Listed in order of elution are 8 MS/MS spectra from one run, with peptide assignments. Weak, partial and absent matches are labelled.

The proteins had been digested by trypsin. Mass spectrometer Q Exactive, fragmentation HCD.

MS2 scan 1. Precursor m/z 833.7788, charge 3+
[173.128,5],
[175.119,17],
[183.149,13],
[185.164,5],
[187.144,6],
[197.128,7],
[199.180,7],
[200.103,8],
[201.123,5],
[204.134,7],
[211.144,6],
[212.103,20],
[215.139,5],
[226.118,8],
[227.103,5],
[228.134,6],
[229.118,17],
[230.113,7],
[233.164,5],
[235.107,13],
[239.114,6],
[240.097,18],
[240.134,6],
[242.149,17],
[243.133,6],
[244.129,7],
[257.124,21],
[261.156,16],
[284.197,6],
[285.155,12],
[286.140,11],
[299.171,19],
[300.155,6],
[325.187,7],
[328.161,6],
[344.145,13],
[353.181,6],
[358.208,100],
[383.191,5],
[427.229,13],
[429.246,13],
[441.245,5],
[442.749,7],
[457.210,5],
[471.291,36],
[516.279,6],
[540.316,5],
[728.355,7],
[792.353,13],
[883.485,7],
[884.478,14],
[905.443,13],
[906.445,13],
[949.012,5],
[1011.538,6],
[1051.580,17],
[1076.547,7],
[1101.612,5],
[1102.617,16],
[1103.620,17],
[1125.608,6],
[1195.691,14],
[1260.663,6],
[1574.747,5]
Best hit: VAQQILDDLDKALGLLM[+15.9949]ESAPGGK at M+1
Reliability: 90%
Explained intensity: 42% | Neutral mass: 2498.315 Da (M+1 peak)
Labelled peaks: y4 (358.21), internal PGG (212.10), b3 (299.17), internal ALG (242.15), y3 (261.16), y9 M+1 (906.45), y9 (905.44), b4 (427.23), y5 (429.25), internal LDD (344.15), y8 (792.35), internal APG (226.12), y8-CH4SO (728.36), y2 (204.13), y3-NH3 (244.13), internal AQQ (328.16), internal LGL (284.20), y6 (516.28), b5 (540.32), internal AQQI (441.25)

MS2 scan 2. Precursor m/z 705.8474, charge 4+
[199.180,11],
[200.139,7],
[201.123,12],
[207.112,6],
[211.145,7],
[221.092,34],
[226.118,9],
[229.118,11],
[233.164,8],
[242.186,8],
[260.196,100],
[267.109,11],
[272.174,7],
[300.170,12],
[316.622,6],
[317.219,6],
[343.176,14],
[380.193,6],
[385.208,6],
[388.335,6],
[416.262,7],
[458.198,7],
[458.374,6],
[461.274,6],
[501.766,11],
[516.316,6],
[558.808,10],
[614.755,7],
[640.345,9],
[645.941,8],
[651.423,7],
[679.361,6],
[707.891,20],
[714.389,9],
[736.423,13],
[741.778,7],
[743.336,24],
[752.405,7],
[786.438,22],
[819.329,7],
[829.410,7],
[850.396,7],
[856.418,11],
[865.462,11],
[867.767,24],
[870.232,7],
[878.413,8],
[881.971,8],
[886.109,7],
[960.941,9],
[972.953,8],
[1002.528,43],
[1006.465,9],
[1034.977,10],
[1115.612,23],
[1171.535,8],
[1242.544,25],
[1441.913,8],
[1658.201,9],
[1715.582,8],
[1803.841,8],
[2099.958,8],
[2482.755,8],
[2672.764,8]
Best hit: YGNDDDRADNIGVWLLHEFLTDIK at M+1
Reliability: 75%
Next best: YGNDDDRADN[+0.9840]IGVWLLHEFLTDIK [10%]; YGN[+0.9840]DDDRADNIGVWLLHEFLTDIK [5%]
Deamidation and a 13C precursor both add about 1 Da.
Neutral mass: 2819.360 Da (M+1 peak)
Labelled peaks, assuming the first: y2 (260.20), y8 (1002.53), b2 (221.09), y9 (1115.61), y11^2 (707.89), internal DRA (343.18), y6 (736.42), y7 (865.46), y8^2 (501.77), y2-H2O (242.19), y23^3 (886.11), y19^3 (752.41), internal DDRA (458.20), internal LHE (380.19)

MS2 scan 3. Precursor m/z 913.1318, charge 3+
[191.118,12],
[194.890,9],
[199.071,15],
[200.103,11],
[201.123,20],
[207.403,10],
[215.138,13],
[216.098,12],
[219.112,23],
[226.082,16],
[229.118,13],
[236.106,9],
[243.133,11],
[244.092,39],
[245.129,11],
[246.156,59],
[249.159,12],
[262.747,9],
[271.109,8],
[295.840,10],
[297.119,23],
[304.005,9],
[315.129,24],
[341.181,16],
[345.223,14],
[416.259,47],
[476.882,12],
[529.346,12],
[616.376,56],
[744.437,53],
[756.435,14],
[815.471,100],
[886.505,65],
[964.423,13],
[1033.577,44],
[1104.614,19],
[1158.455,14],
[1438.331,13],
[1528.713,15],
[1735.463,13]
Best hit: TGLTIDDMDLIEANEAFAAQSIAVAR at M+2
Reliability: 85%
Explained intensity: 76% | Neutral mass: 2736.374 Da (M+2 peak)
Labelled peaks: y8 (815.47), y9 (886.51), y2 (246.16), y6 (616.38), y7 (744.44), y4 (416.26), y10 (1033.58), internal NE (244.09), internal EAN (315.13), internal AF (219.11), internal EAN-H2O (297.12), internal SI (201.12), y11 (1104.61), internal NE-H2O (226.08), y3 (345.22), internal LT (215.14), internal ID (229.12), internal AF-CO (191.12), y5 (529.35), internal QS (216.10), internal IE (243.13), internal AQ (200.10)

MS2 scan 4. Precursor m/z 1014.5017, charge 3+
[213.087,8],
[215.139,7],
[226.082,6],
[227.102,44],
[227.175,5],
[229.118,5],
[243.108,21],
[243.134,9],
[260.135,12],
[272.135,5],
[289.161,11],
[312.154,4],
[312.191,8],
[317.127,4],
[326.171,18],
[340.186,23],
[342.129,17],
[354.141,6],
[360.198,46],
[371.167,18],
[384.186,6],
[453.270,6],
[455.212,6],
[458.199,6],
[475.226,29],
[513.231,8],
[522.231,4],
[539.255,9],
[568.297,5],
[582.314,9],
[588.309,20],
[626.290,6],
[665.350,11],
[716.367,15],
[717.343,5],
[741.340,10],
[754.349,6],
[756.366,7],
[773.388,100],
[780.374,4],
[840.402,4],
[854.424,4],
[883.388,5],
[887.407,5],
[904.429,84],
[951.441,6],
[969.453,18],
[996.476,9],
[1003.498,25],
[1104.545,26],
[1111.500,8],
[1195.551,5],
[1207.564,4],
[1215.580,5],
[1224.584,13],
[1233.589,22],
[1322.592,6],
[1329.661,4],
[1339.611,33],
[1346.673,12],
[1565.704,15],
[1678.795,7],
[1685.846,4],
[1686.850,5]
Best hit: GANQPASQELDLDP[+15.9949]EILETVMGQLDANR at M+1
Reliability: 90%
Explained intensity: 70% | Neutral mass: 3040.483 Da (M+1 peak)
Labelled peaks: y7 (773.39), y8 (904.43), y3 (360.20), b13 (1339.61), y4 (475.23), y10 (1104.55), y9 (1003.50), y11 (1233.59), b3 (243.11), y5 (588.31), b4 (371.17), y6 (716.37), b12 (1224.58), y12 (1346.67), y2 (289.16), b10 (996.48), b6 (539.26), internal EL (243.13), b11 (1111.50), internal PASQE (513.23), y7-NH3 (756.37), internal EL-CO (215.14), b8 (754.35), b3-NH3 (226.08), b7 (626.29), b4-NH3 (354.14), b13-NH3 (1322.59), internal QPAS (384.19), y4-NH3 (458.20), y2-NH3 (272.14), internal IL (227.18), y11-H2O (1215.58), internal LD (229.12), y8-NH3 (887.41), b9 (883.39), b12-NH3 (1207.56), b6-NH3 (522.23), internal MGQ (317.13)

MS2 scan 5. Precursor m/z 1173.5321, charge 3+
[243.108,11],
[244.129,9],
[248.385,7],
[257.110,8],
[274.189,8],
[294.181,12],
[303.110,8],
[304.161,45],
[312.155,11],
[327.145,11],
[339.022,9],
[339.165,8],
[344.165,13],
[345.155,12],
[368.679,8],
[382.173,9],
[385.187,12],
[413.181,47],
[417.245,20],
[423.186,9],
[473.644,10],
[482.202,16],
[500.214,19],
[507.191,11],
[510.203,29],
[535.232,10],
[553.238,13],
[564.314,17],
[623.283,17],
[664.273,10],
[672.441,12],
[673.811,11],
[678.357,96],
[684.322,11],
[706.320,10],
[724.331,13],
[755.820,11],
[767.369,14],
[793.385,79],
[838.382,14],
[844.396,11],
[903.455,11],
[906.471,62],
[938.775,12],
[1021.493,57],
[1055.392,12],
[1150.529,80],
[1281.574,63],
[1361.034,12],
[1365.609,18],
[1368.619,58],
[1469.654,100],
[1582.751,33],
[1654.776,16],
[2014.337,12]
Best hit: FSQM[+15.9949]LTNN[+0.9840]GINQPEWSALTSMEDIDNFIER at M+1
Reliability: 65%
Next best: FSQM[+15.9949]LTNNGIN[+0.9840]QPEWSALTSMEDIDNFIER at M+1 [15%]
Neutral mass: 3517.574 Da (M+1 peak)
Labelled peaks, assuming the first: y12 (1469.65), y5 (678.36), y9 (1150.53), y6 (793.39), y10 (1281.57), y7 (906.47), y11 (1368.62), y8 (1021.49), internal PEW (413.18), y2 (304.16), y13 (1582.75), b4 (510.20), y3 (417.25), internal PEWS (500.21), b12 (1365.61), b5 (623.28), y4 (564.31), b7 (838.38), b6 (724.33), b3-H2O (345.16), internal NQ (243.11), b6-H2O (706.32)

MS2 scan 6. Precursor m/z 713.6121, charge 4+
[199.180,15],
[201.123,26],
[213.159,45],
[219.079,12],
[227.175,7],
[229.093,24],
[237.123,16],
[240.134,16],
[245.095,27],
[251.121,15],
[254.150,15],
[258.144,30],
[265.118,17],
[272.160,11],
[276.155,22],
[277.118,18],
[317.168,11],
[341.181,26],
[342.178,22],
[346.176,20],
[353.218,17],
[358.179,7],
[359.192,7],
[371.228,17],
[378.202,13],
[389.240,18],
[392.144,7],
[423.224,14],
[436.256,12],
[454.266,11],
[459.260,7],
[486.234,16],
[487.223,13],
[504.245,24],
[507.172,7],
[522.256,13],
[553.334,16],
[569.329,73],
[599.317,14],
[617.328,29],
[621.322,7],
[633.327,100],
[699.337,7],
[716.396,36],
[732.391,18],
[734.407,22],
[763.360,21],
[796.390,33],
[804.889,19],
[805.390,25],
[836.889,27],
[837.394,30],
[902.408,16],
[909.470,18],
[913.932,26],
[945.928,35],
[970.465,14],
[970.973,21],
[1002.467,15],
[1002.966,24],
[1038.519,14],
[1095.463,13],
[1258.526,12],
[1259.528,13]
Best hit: VISAVTYIISMFEDDKELYPM[+15.9949]IEK at M+1
Reliability: 98%
Explained intensity: 65% | Neutral mass: 2850.419 Da (M+1 peak)
Labelled peaks: y5 (633.33), y5-CH4SO (569.33), b2 (213.16), b7-H2O (716.40), y15^2 (945.93), y6 (796.39), y13^2 M+1 (837.39), y2-H2O (258.14), y13^2 (836.89), y15-CH4SO^2 (913.93), y13-CH4SO^2 M+1 (805.39), y16^2 M+1 (1002.97), y2 (276.16), b7 (734.41), y16-CH4SO^2 M+1 (970.97), y12^2 (763.36), y13-CH4SO^2 (804.89), y6-CH4SO (732.39), y7 (909.47), y3 (389.24), b4 (371.23), b4-H2O (353.22), y14^2 (902.41), b6-H2O (553.33), internal ISA-H2O (254.15), y16^2 (1002.47), y8 (1038.52), y16-CH4SO^2 (970.47), internal PM[+15.9949]IE (487.22), internal TYI (378.20), y5^2 (317.17), internal ISA (272.16), internal FED (392.14), internal FEDD (507.17), internal SAVT (359.19), internal PM[+15.9949]I (358.18)

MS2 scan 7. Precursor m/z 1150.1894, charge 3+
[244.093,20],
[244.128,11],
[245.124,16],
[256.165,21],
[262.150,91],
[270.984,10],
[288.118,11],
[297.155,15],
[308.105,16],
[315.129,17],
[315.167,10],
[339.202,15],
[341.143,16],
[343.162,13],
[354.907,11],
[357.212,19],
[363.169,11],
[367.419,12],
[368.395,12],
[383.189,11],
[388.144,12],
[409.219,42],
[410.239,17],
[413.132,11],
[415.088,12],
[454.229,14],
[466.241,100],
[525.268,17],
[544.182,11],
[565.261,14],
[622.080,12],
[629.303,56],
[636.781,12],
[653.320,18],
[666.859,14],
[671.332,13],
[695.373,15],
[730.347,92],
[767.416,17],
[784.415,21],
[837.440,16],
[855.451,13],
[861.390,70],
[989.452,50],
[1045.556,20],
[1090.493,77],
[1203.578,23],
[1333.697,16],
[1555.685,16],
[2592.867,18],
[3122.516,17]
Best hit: AALTADEIATEADFFC[+57.0215]FGTNDLTQMTFGFSR at M+1
Reliability: 50%
Next best: AALTADEIATEADFFC[+57.0215]FGTN[+0.9840]DLTQMTFGFSR [10%]
Deamidation and a 13C precursor both add about 1 Da.
Neutral mass: 3447.546 Da (M+1 peak)
Labelled peaks, assuming the first: y4 (466.24), y2 (262.15), y3 (409.22), b3 (256.17), b4 (357.21), b5-H2O (410.24), b6-H2O (525.27), y2-NH3 (245.12), b4-H2O (339.20), internal NDL (343.16), internal GTND (388.14), internal TAD (288.12)

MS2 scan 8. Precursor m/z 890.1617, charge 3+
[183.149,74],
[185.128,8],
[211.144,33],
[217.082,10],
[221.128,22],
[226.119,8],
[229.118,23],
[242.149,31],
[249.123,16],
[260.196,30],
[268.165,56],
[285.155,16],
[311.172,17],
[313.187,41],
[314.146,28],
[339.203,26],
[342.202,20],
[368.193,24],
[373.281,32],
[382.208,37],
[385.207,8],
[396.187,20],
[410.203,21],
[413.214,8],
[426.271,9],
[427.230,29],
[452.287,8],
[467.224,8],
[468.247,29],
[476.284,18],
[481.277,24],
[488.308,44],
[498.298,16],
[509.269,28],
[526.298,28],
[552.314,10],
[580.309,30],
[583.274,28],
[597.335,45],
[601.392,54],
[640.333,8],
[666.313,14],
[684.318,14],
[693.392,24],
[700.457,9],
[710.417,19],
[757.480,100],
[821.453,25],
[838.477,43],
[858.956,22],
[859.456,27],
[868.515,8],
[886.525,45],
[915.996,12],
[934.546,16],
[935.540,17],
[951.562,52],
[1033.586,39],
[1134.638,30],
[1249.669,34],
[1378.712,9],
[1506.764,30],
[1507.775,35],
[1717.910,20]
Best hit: LGANAVALQLPIGAEDTFEGVIDLLK at M+1
Reliability: 98%
Explained intensity: 83% | Neutral mass: 2667.463 Da (M+1 peak)
Labelled peaks: y7 (757.48), internal LP-CO (183.15), internal PIG (268.17), y5 (601.39), b10 (951.56), y8 (886.53), b7 (597.34), y4 (488.31), b9 (838.48), internal ALQ (313.19), y9 (1033.59), y14 M+1 (1507.78), y11 (1249.67), internal LP (211.14), y3 (373.28), b3 (242.15), y10 (1134.64), y14 (1506.76), b7-NH3 (580.31), y2 (260.20), b5 (427.23), internal PIGAE (468.25), b6-NH3 (509.27), b6 (526.30), internal GANA (314.15), internal PIGAED (583.27), y16^2 M+1 (859.46), internal QLP (339.20), b9-NH3 (821.45), b8-NH3 (693.39), internal ID (229.12), y16^2 (858.96), internal TF-CO (221.13), b5-NH3 (410.20), internal IDL (342.20), b8 (710.42), internal NAV (285.16), internal TF (249.12), internal DT (217.08), internal ALQL (426.27), y12 (1378.71), y6 (700.46), y8-H2O (868.52), internal AL (185.13), internal GVID (385.21), internal LQLP (452.29)